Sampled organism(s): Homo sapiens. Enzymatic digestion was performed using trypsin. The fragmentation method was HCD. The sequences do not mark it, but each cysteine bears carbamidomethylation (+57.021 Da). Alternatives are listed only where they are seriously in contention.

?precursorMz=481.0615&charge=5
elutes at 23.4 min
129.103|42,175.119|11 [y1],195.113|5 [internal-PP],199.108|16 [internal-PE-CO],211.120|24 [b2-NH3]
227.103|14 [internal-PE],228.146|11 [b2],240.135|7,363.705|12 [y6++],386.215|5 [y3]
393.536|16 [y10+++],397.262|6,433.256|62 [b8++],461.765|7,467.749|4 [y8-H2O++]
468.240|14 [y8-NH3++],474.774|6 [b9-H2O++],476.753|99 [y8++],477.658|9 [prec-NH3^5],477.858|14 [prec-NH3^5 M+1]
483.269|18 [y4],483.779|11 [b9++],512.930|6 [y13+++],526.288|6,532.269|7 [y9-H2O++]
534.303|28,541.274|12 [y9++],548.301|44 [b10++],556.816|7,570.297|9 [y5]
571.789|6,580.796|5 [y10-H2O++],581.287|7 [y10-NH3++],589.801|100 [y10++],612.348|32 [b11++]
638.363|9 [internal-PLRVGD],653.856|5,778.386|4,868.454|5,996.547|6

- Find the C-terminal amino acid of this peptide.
  Residue: arginine (R).

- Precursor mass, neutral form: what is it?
  (m/z − 1.00728) × 5 = 2400.271 Da.

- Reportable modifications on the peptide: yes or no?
  No modification to report.

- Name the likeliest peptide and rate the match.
  ARPLRVGDTEKPEPERSPPNR
Match confidence: high, 99%
Other candidates: -

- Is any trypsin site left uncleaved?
  2 (after R5 and R16).

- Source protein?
  Splicing factor C9orf78 (C9orf78, Q9NZ63), residues 245 to 265.

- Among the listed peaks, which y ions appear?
  y1, y3, y4, y5, y6, y8, y9, y10 and y13.

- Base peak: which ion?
  The annotation at m/z 589.801 is y10++, which stands for the last 10 residues (PEPERSPPNR), charge 2+.